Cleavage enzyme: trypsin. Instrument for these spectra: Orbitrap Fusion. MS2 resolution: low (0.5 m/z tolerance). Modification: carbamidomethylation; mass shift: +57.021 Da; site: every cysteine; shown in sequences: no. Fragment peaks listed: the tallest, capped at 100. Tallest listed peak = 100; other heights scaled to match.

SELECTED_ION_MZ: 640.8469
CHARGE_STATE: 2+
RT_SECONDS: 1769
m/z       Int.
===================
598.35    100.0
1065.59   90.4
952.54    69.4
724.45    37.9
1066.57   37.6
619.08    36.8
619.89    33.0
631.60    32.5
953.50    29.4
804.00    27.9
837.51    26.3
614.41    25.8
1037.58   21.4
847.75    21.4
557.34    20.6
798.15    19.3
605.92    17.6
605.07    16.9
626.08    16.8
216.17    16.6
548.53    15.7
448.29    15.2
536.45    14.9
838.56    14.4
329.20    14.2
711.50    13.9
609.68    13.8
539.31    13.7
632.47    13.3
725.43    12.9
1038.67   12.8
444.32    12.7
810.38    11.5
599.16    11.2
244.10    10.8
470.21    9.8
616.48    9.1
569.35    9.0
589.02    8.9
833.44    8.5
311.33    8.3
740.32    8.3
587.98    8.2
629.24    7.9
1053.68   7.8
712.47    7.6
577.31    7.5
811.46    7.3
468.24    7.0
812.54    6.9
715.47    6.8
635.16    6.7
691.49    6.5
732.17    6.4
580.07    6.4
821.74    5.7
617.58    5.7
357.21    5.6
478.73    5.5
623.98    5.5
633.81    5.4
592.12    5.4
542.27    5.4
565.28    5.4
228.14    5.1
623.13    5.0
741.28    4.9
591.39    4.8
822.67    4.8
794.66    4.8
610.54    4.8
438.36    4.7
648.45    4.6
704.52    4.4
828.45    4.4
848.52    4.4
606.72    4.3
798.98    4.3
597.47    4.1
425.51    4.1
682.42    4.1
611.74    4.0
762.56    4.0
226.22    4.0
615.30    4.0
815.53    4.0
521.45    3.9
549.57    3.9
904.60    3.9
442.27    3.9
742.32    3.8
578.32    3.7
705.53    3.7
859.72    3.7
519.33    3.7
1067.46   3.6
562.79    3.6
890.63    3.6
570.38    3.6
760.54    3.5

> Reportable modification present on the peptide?
No, nothing to report.

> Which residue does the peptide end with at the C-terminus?
K = lysine.

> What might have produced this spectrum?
{"SKIDIFEGFPK": "almost certain"}

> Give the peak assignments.
1065.59 → y9
952.54 → y8
724.45 → y6
1066.57 → y9 iso1
631.60 → parent-H2O^2
953.50 → y8 iso1
837.51 → y7
1037.58 → b9
557.34 → b5
216.17 → b2
448.29 → y4
838.56 → y7 iso1
329.20 → b3
539.31 → b5-H2O
725.43 → y6 iso1
1038.67 → b9 iso1
444.32 → b4
244.10 → y2
833.44 → b7
311.33 → b3-H2O
577.31 → y5
704.52 → b6
226.22 → y2-H2O
815.53 → b7-H2O
578.32 → y5 iso1
890.63 → b8

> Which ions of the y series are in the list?
y2, y4, y5, y6, y7, y8 and y9.

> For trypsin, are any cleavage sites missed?
1, C-terminal to K2.

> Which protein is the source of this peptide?
Adenine phosphoribosyltransferase (apt, A0AAC9W333), residues 5 to 15.

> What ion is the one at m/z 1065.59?
The ion at m/z 1065.59 is y9, corresponding to the last 9 residues (IDIFEGFPK), charge 1+.